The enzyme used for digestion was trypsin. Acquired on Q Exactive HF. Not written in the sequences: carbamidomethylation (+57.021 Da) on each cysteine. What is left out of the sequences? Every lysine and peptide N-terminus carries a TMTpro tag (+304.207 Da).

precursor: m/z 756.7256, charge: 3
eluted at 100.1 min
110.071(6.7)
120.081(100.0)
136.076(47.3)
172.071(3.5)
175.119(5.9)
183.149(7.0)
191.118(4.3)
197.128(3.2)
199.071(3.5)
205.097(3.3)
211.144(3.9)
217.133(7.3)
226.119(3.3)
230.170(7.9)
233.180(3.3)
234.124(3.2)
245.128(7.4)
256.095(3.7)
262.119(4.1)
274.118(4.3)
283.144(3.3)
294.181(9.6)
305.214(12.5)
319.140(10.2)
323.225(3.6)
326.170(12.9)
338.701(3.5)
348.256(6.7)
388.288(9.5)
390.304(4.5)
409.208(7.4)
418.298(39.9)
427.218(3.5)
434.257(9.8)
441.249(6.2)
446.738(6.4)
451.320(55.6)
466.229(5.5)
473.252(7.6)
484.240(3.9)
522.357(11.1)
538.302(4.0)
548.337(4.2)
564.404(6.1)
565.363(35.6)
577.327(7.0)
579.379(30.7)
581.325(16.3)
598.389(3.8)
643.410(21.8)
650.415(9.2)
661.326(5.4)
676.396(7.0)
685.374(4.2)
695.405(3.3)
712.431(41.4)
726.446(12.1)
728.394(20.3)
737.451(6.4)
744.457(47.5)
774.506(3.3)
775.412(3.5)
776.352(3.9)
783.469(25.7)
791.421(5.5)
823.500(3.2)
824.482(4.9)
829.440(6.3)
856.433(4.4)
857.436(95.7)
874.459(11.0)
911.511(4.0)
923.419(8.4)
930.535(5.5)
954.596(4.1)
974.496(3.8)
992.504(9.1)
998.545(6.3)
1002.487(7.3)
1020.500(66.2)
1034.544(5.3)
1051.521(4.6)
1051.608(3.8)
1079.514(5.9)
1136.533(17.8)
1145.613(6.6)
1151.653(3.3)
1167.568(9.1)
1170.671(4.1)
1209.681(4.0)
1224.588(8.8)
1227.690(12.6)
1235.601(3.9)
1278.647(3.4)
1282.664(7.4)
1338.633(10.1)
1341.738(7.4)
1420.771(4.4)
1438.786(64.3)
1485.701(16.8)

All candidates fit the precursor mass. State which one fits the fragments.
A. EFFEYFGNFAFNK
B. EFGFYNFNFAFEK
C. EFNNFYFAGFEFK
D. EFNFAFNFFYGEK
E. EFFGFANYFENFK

Candidate A, EFFEYFGNFAFNK.

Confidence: confident
Fragment ions: 120.081 immonium F | 136.076 immonium Y | 172.071 internal GN | 205.097 internal FG | 234.124 internal NF-28 | 262.119 internal NF | 305.214 intact tag | 319.140 internal FGN | 434.257 b1 | 451.320 y1 | 548.337 y2-17 | 565.363 y2 | 581.325 b2 | 695.405 y3-17 | 712.431 y3 | 728.394 b3 | 783.469 y4 | 829.440 a4 | 857.436 b4 | 930.535 y5 | 992.504 a5 | 1002.487 b5-18 | 1020.500 b5 | 1167.568 b6 | 1224.588 b7 | 1338.633 b8 | 1485.701 b9